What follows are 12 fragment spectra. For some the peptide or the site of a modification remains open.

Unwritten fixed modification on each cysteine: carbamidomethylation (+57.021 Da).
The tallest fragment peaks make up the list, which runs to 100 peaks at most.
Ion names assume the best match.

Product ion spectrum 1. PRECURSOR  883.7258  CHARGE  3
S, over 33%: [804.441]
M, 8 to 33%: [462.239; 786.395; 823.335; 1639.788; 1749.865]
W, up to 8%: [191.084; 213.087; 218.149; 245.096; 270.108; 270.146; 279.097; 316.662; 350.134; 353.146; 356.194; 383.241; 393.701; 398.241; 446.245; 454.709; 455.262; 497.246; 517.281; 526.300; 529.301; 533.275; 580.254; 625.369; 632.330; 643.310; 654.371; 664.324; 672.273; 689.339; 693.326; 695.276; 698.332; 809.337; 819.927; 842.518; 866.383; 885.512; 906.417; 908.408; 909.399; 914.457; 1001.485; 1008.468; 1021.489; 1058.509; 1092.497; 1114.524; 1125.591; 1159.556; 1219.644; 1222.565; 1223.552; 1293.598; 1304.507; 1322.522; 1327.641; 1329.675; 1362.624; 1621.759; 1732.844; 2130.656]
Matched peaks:
632.330	y6
316.662	y6++
689.339	y7
786.395	y8
393.701	y8++
914.457	y10
1001.485	y11
1058.509	y12
1159.556	y13
1327.641	y15
664.324	y15++
580.254	b7
695.276	b8
823.335	b10
1322.522	b15
1223.552	y28-NH3++
1304.507	b15-H2O
270.108	PDG internal
270.146	PAT internal
Potential peptides:
1. ADGGHAADGAPDGTEPATGSGAPGPAMTGR - 90%
Theoretical neutral mass: 2648.1521 Da
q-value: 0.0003
Residues whose order the peaks leave open: A1-A7, G9-A10, P11-E15, P16-A17, G21-A22, P25-R30

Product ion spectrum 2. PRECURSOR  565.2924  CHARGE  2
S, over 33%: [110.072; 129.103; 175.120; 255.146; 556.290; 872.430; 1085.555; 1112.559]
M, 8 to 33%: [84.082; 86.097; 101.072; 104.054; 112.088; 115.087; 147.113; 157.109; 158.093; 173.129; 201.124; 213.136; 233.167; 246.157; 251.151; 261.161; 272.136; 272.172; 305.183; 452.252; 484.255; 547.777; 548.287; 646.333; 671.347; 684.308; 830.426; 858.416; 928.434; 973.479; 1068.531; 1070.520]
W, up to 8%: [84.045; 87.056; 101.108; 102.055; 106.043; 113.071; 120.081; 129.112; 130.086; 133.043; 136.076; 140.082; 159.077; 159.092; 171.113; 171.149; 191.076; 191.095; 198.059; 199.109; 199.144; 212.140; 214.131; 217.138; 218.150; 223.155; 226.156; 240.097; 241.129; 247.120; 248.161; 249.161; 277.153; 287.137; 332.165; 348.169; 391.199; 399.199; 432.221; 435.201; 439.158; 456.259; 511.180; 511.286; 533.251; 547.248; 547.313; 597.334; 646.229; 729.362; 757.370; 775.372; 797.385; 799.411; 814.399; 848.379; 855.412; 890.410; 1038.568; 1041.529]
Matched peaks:
175.120	y1
272.172	y2
533.251	y4
646.333	y5
775.372	y6
872.430	y7
973.479	y8
484.255	b4
597.334	b5
757.370	b6
858.416	b7
157.109	y1-H2O
158.093	y1-NH3
255.146	y2-NH3
855.412	y7-NH3
241.129	b2-NH3
129.112	a1
456.259	a4
556.290	precursor-H2O++
84.045	imm(E-H2O)
86.097	imm(L/I)
102.055	imm(E)
112.088	imm(R-NH3)
133.043	imm(C(cam))
Potential peptides:
1. RTPEICTPR - 99%
Theoretical neutral mass: 1128.5710 Da
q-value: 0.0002
Residues whose order the peaks leave open: none

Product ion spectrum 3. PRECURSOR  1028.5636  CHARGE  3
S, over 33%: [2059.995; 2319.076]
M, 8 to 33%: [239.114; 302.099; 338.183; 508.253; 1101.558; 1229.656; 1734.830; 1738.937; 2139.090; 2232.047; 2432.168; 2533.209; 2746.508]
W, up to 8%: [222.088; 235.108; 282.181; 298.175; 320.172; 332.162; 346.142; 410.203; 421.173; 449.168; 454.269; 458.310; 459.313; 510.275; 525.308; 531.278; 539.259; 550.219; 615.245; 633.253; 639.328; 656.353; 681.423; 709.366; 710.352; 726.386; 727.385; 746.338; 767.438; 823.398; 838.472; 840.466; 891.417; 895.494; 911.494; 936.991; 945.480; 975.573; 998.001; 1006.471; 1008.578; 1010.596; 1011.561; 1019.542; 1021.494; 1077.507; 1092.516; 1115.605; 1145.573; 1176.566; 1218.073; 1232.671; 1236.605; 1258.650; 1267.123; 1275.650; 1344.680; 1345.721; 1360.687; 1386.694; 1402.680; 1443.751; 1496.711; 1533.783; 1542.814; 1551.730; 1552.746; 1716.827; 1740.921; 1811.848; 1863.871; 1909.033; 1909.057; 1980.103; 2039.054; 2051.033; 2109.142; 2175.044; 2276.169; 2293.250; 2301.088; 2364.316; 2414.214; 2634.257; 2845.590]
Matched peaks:
891.417	y9
1101.558	y11
1229.656	y12
1344.680	y13
1443.751	y14
1542.814	y15
1738.937	y17
1909.033	y19
1980.103	y20
2109.142	y21
2293.250	y23
2364.316	y24
2746.508	y28
2845.590	y29
239.114	b2
338.183	b3
975.573	b10
1232.671	b13
320.172	b3-H2O
282.181	PLA internal
298.175	PLS internal
454.269	DKPL internal
525.308	PLATAA internal
Potential peptides:
1. THVPLATAALEAGLPVVVDKPLSGTAAEAER - 99%
Theoretical neutral mass: 3082.6663 Da
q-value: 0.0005
Residues whose order the peaks leave open: T1-H2, P4-T7, A9-L10, P15-V16, P21-L22, S23-R31

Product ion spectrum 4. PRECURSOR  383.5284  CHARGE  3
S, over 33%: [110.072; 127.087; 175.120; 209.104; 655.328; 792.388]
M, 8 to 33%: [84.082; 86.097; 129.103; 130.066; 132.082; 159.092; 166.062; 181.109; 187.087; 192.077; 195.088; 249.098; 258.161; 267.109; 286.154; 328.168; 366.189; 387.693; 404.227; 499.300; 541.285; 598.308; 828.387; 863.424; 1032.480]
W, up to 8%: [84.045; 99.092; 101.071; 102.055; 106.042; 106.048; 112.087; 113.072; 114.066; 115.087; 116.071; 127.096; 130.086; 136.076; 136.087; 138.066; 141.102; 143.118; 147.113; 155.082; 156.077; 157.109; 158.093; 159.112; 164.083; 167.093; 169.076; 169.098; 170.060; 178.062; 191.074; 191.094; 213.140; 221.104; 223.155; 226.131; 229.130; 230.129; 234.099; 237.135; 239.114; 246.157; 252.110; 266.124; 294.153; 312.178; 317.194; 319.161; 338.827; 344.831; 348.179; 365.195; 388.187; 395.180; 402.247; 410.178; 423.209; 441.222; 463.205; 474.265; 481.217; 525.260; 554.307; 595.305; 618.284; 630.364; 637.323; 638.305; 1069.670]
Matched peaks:
175.120	y1
246.157	y2
317.194	y3
404.227	y4
541.285	y5
598.308	y6
655.328	y7
328.168	y7++
792.388	y8
863.424	y9
525.260	y10++
286.154	b2
157.109	y1-H2O
158.093	y1-NH3
229.130	y2-NH3
637.323	y7-H2O
638.305	y7-NH3
319.161	y7-H2O++
387.693	y8-H2O++
388.187	y8-NH3++
423.209	y9-H2O++
1032.480	y10-NH3
258.161	a2
167.093	HG-CO internal
181.109	AH-CO internal
195.088	HG internal
209.104	AH internal
252.110	HGG internal
266.124	AHG internal
395.180	WAH internal
110.072	imm(H)
112.087	imm(R-NH3)
159.092	imm(W)
Potential peptides:
1. VWAHGGHSAAR - 99%
Theoretical neutral mass: 1147.5635 Da
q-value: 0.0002
Residues whose order the peaks leave open: none

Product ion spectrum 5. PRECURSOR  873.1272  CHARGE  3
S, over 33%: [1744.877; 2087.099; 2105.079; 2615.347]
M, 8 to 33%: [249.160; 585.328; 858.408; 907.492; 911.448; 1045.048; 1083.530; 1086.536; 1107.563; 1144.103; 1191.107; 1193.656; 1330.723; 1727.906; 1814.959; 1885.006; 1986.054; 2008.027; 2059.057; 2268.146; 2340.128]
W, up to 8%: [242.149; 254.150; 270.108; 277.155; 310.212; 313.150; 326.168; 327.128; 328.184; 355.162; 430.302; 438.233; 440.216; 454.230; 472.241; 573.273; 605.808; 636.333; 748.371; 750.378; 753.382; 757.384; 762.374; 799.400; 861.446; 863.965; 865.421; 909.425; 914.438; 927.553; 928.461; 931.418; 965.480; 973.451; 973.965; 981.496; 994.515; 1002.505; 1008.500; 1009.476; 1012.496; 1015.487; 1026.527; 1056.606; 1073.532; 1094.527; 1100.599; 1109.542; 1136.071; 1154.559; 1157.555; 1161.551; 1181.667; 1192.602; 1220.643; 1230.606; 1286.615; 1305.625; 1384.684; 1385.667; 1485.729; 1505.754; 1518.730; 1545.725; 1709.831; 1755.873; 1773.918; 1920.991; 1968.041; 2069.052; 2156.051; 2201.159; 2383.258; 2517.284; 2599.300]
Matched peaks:
430.302	y4
863.965	y17++
907.492	y18++
1885.006	y19
1986.054	y20
2087.099	y21
1100.599	y22++
1144.103	y23++
1094.527	b23++
1181.667	y11-NH3
1968.041	y20-H2O
2069.052	y21-H2O
313.150	b4-H2O
1286.615	b15-H2O
Potential peptides:
1. VGSSSLTTASGGLDADRVDALVDVLAK - 90%
Theoretical neutral mass: 2616.3606 Da
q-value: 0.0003
Residues whose order the peaks leave open: V1-S4, G11-D23, V24-K27

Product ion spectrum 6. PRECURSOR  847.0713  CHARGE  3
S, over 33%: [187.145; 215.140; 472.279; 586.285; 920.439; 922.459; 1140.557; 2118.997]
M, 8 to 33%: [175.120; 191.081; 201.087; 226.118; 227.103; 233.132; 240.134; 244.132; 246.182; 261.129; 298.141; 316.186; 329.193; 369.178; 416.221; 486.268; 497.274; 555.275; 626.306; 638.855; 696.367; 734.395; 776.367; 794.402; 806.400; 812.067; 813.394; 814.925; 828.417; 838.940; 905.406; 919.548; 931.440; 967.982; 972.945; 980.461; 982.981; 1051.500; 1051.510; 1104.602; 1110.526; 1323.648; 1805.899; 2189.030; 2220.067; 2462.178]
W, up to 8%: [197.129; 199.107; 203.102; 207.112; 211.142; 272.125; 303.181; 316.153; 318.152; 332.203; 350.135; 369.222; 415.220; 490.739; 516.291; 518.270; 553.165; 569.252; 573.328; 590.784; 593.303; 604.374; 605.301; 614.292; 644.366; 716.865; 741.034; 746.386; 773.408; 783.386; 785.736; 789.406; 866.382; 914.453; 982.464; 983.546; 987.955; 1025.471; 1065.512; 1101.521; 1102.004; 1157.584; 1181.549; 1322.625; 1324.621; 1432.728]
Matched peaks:
175.120	y1
905.406	y6
272.125	b3
298.141	b6++
980.461	b11
490.739	b11++
1051.510	b12
1101.521	b21++
244.132	a3
Potential peptides:
1. VDGSVHAVGSAAALNREWEHDYR - 90%
Theoretical neutral mass: 2538.2000 Da
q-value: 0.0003
Residues whose order the peaks leave open: V1-G3, S4-H6, A7-A11, A13-E17, W18-D21

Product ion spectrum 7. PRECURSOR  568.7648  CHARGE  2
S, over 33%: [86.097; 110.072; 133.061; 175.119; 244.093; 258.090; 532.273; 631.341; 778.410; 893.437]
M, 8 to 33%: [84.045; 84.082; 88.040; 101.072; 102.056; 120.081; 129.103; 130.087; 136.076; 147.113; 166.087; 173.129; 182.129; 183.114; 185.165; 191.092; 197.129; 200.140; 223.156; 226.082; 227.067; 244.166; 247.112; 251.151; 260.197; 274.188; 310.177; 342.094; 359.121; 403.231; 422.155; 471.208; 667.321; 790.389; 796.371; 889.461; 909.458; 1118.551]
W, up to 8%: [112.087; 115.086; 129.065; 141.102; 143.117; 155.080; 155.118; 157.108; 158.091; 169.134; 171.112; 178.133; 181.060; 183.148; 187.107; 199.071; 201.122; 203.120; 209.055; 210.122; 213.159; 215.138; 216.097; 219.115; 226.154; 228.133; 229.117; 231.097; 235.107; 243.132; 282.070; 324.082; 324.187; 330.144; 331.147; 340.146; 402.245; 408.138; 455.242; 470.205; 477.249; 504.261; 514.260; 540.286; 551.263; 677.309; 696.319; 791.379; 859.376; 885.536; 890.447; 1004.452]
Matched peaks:
175.119	y1
274.188	y2
403.231	y3
532.273	y4
631.341	y5
778.410	y6
893.437	y7
244.093	b2
359.121	b3
157.108	y1-H2O
158.091	y1-NH3
514.260	y4-H2O
226.082	b2-H2O
227.067	b2-NH3
342.094	b3-NH3
88.040	a1
216.097	a2
84.045	imm(E-H2O)
101.072	imm(Q)
102.056	imm(E)
112.087	imm(R-NH3)
120.081	imm(F)
Potential peptides:
1. DQDFVEEVR - 99%
Theoretical neutral mass: 1135.5146 Da
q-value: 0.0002
Residues whose order the peaks leave open: D1-Q2

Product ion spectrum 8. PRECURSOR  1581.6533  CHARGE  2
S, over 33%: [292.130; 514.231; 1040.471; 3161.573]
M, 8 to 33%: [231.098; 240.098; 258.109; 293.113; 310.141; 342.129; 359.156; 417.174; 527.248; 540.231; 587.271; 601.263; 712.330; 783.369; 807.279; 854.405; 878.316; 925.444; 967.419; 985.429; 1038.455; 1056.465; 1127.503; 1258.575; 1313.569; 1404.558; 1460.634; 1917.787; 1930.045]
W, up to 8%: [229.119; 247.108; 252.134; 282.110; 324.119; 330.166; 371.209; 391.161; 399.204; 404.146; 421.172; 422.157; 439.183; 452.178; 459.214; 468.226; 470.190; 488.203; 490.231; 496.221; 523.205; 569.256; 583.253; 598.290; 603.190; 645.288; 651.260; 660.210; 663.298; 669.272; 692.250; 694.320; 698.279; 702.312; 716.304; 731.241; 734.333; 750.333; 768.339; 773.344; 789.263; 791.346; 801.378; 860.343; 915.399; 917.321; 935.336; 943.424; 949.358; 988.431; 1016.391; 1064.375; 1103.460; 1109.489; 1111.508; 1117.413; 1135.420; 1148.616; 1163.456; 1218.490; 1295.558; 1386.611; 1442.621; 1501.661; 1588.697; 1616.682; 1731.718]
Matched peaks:
310.141	y2
439.183	y3
540.231	y4
669.272	y5
768.339	y6
601.263	b6
985.429	b10
1056.465	b11
1127.503	b12
1313.569	b14
1460.634	b15
1588.697	b17
292.130	y2-H2O
293.113	y2-NH3
421.172	y3-H2O
422.157	y3-NH3
523.205	y4-NH3
651.260	y5-H2O
750.333	y6-H2O
282.110	b3-H2O
583.253	b6-H2O
698.279	b7-H2O
967.419	b10-H2O
1038.455	b11-H2O
1109.489	b12-H2O
1295.558	b14-H2O
1442.621	b15-H2O
252.134	PPG internal
258.109	AAD internal
330.166	VET internal
359.156	TEQ internal
391.161	DAFG internal
399.204	PPGF internal
488.203	ETEQ internal
514.231	PPGFD internal
527.248	PTAAAD internal
Potential peptides:
1. DSPPGFDPTAAADAFGADDDADAGFVETEQY - 90%
Theoretical neutral mass: 3161.2898 Da
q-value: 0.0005
Residues whose order the peaks leave open: D1-F6, D7-A10, D13-A14, G16-A17, D18-F25, Q30-Y31

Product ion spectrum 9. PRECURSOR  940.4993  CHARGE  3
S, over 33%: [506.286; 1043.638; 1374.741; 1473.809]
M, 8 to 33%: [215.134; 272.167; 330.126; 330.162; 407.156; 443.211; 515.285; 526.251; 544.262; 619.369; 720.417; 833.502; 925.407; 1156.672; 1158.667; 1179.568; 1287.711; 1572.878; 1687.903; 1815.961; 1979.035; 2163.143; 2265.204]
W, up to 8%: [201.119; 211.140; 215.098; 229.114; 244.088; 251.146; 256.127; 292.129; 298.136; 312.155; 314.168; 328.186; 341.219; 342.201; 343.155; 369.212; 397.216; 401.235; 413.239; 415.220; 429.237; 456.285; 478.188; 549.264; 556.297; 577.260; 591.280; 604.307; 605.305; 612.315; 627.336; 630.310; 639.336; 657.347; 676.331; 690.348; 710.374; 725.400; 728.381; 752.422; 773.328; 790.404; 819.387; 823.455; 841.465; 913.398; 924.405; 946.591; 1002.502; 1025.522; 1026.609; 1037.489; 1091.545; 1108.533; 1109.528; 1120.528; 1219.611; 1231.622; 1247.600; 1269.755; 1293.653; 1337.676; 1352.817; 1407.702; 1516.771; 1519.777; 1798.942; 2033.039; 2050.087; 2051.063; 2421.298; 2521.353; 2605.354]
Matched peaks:
506.286	y4
619.369	y5
720.417	y6
833.502	y7
946.591	y8
1043.638	y9
1158.667	y10
1287.711	y11
1374.741	y12
1473.809	y13
1572.878	y14
1687.903	y15
1815.961	y16
1979.035	y17
2050.087	y18
2163.143	y19
2605.354	y23
330.162	b3
429.237	b4
544.262	b5
657.347	b6
841.465	b8
1026.609	y9-NH3
1798.942	y16-NH3
2033.039	y18-NH3
312.155	b3-H2O
526.251	b5-H2O
639.336	b6-H2O
752.422	b7-H2O
823.455	b8-H2O
292.129	YQ internal
328.186	IDV internal
342.201	DIL internal
407.156	YQD internal
413.239	DILA internal
415.220	VVSE internal
443.211	IDVD internal
Potential peptides:
1. TIDVDILAYQDVVSEDPLLTLPHPR - 99%
Theoretical neutral mass: 2818.4753 Da
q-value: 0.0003
Residues whose order the peaks leave open: T1-I2, P22-R25

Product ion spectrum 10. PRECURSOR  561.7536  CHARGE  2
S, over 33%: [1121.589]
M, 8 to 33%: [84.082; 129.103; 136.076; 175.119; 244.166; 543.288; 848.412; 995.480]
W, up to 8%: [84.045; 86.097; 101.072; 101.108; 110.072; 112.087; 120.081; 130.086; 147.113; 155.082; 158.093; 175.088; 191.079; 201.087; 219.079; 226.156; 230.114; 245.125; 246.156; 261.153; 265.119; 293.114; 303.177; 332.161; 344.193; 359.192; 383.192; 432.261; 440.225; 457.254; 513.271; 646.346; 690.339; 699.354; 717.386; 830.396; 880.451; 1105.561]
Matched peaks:
175.119	y1
303.177	y2
457.254	y4
699.354	y7
830.396	y8
293.114	b2
158.093	y1-NH3
440.225	y4-NH3
265.119	a2
84.045	imm(E-H2O)
101.072	imm(Q)
112.087	imm(R-NH3)
136.076	imm(Y)
Potential peptides:
1. YEMGGQPGQR - 99%
Theoretical neutral mass: 1121.4924 Da
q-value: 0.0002
Residues whose order the peaks leave open: Y1-E2, G4-Q6, P7-G8

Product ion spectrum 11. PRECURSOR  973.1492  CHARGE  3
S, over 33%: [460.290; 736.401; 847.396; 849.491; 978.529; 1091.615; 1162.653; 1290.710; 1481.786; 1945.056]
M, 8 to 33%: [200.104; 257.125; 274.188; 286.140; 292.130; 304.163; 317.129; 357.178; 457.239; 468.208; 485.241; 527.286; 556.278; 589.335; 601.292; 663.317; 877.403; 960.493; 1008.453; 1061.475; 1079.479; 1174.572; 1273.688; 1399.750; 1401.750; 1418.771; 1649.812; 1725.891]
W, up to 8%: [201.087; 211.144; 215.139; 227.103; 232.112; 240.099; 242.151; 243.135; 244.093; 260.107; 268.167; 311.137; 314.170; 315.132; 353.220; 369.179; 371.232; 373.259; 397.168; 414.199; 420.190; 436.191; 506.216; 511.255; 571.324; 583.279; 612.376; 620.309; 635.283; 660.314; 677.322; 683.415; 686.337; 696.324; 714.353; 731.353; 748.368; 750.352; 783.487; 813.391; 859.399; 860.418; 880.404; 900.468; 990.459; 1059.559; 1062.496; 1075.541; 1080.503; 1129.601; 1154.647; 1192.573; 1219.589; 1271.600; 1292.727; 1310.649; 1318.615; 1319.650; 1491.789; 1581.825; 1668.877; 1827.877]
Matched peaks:
274.188	y2
373.259	y3
460.290	y4
589.335	y5
736.401	y6
849.491	y7
978.529	y8
1091.615	y9
1162.653	y10
1290.710	y11
1418.771	y12
1581.825	y13
1668.877	y14
1725.891	y15
200.104	b2
315.132	b3
485.241	b5
556.278	b6
714.353	b8
877.403	b9
1008.453	b10
1079.479	b11
1192.573	b12
571.324	y5-H2O
1273.688	y11-NH3
1401.750	y12-NH3
468.208	b5-NH3
859.399	b9-H2O
1061.475	b11-H2O
1174.572	b12-H2O
1318.615	b14-H2O
215.139	LE-CO internal
242.151	GLA internal
243.135	LE internal
244.093	QD internal
257.125	QQ internal
286.140	DGL internal
292.130	YQ internal
314.170	ALE internal
357.178	DGLA internal
414.199	QDGL internal
420.190	YQQ internal
Potential peptides:
1. AQDGLAGTYMALGSYQQALEIFESVVR - 99%
Theoretical neutral mass: 2916.4328 Da
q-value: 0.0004
Residues whose order the peaks leave open: A1-Q2, G4-L5, G7-T8, V26-R27

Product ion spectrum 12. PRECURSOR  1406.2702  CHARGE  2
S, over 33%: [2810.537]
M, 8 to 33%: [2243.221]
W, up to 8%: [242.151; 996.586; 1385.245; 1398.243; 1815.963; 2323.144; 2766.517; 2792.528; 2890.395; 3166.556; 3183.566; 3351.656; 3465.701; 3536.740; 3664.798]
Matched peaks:
1815.963	y19
2243.221	y23
242.151	b2
996.586	b9
Potential peptides:
1. LQVLDASLRPVPAGGTGELYVTGTGLAR - 60%
2. none of these - 40%

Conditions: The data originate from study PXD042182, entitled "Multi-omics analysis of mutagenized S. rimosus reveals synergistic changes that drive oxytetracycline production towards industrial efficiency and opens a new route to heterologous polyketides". Species sampled: Streptomyces rimosus subsp. rimosus. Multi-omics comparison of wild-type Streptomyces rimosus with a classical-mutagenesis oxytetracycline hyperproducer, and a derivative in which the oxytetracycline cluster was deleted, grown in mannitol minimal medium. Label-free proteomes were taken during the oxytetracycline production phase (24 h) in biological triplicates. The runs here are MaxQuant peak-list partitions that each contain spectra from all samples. Enzyme: trypsin. The mass spectrometer was Q Exactive HF. The software merged each recognised isotope cluster into one peak at charge 1.